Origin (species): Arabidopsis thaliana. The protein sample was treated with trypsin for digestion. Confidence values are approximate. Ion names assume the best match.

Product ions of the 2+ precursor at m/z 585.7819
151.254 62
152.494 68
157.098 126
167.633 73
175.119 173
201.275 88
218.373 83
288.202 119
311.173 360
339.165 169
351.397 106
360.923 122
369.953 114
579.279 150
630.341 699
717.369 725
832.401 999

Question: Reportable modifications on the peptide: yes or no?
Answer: Yes, the peptide has cyclisation to pyroglutamate on the N-terminus.

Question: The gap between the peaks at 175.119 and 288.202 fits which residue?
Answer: The gap is 113.083, which matches leucine or isoleucine (L/I), residue mass 113.084.

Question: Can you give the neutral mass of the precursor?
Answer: 1169.549 Da, the result of (m/z minus 1.00728) times 2.

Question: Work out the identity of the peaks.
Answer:
175.119,y1 +R
288.202,y2 +L
630.341,y5 +PNM
717.369,y6 +S
832.401,y7 +D
339.165,b4
311.173,a4
157.098,int(GV)

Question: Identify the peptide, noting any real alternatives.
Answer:
#1 [-17.0265]-QAGVDSPNMLR, near certain

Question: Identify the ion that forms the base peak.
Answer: m/z 832.401 is identified as y7, representing the last 7 residues (DSPNMLR), charge 1+.

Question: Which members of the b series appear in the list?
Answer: b4.